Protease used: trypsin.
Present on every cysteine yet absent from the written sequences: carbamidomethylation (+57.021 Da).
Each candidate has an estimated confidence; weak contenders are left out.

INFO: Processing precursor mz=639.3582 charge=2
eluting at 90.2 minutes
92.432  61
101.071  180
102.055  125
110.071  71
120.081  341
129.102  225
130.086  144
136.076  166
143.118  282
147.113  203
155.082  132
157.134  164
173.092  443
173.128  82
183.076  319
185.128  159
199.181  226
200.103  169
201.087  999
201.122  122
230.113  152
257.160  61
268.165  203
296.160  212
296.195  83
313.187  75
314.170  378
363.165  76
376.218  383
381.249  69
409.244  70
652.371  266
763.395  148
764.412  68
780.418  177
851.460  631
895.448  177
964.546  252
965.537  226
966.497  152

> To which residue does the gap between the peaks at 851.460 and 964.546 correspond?
Gap: 113.086 | Match: leucine or isoleucine (L/I) | Residue mass: 113.084

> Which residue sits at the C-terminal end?
Residue: lysine (K).

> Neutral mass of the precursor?
Taking the proton mass 1.00728 off the m/z and then multiplying by 2 gives 1276.702 Da.

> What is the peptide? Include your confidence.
{"EAIIAQYLTQK": "99%"}

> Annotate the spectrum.
101.071 imm Q, 102.055 a1, 129.102 y1-H2O, 130.086 y1-NH3, 136.076 imm Y, 147.113 y1, 157.134 internal-AI-CO, 173.092 a2, 183.076 b2-H2O, 185.128 internal-AI, 200.103 internal-AQ, 201.087 b2, 230.113 internal-TQ, 257.160 y2-H2O, 296.160 b3-H2O, 313.187 internal-IAQ, 314.170 b3, 363.165 internal-AQY, 376.218 y3, 409.244 b4-H2O, 652.371 y5, 763.395 y6-NH3, 780.418 y6, 851.460 y7, 964.546 y8

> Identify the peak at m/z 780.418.
The ion y6 accounts for m/z 780.418: the last 6 residues (QYLTQK), charge 1+.

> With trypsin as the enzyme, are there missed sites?
Missed sites: 0.

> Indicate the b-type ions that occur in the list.
b2 and b3.

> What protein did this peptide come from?
Glycine--tRNA ligase beta subunit (glyS, A0AB36S0S0, Helicobacter pylori), residues 377 to 387.